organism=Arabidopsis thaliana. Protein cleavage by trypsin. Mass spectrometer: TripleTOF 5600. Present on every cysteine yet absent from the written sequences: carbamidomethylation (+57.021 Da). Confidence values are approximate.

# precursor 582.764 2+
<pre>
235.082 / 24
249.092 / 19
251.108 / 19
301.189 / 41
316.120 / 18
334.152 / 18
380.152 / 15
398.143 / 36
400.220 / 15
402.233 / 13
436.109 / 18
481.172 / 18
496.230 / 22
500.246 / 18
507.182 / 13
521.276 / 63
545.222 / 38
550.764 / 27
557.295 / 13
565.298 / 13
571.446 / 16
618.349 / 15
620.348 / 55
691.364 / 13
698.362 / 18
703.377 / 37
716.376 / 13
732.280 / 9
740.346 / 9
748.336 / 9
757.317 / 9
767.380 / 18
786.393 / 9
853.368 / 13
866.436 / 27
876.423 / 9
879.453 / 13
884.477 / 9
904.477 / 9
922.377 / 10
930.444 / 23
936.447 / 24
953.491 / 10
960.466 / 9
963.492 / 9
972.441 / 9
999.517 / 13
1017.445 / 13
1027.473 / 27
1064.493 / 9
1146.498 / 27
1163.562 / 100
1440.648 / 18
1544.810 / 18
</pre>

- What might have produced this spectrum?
  * M(+15.99)SYM(+15.99)VGYGPK | 99%

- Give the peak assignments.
  301.189 = y3, 521.276 = y5, 620.348 = y6, 767.380 = y7, 930.444 = y8, 398.143 = b3, 500.246 = y9-H2O 2+, 550.764 = prec-CH4SO 2+

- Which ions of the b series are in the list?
  b3.

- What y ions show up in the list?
  y3, y5, y6, y7 and y8.